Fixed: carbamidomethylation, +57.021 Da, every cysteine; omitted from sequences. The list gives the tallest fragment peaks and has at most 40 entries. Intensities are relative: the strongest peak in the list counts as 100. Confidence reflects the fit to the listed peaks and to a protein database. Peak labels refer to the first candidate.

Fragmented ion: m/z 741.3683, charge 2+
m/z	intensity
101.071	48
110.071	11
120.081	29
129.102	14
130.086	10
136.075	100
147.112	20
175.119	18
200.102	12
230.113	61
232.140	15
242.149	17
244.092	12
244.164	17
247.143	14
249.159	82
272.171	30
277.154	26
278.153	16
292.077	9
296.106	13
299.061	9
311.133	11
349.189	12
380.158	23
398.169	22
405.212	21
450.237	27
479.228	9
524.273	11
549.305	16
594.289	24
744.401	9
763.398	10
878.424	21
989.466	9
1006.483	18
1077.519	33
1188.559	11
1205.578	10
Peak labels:
136.075 imm Y
249.159 a2+
101.071 imm Q
1077.519 y10+
450.237 y4+
277.154 b2+
594.289 y11-H2O++
878.424 y8+
405.212 b3+
147.112 y1+
1006.483 y9+
242.149 LQ internal
549.305 y5+
278.153 y2+
129.102 y1-H2O+
244.092 QD internal
349.189 y3+
200.102 QA internal
1188.559 y11-NH3+
763.398 y7+
130.086 y1-NH3+
1205.578 y11+
989.466 y9-NH3+
Assignment: YLQAQDDVVTAMK
Assignment confidence: 99%
PTMs: none
Mass error: -0.8 ppm
Explained intensity: 65%
Bond coverage: 10 of 12
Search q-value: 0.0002

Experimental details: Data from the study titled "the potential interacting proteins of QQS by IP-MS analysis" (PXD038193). This one is from Arabidopsis thaliana. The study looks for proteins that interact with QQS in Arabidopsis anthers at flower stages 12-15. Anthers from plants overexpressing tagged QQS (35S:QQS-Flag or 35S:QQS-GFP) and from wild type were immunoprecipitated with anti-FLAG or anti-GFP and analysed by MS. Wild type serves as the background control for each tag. enzyme=trypsin. The peptide ions were fragmented by HCD; the mass spectrometer was LTQ.